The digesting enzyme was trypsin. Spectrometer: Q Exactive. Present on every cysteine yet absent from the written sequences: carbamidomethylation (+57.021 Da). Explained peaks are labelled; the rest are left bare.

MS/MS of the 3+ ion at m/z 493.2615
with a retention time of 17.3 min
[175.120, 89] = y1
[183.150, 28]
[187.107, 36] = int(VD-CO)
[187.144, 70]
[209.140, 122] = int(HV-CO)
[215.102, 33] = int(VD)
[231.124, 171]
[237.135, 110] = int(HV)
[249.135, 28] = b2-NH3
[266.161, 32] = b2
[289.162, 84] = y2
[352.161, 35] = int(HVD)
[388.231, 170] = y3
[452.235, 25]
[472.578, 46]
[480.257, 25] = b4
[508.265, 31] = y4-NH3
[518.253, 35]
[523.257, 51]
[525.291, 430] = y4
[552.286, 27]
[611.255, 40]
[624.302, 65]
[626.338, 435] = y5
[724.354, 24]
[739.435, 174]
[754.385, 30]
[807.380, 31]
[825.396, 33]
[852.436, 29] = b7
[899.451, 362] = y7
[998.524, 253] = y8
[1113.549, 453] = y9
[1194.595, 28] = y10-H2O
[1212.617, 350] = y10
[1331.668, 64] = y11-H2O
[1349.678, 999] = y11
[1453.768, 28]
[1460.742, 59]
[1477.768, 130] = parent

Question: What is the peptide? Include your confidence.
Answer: KHVDVCLTHVNR
Assignment confidence: secure
Alternatives: none found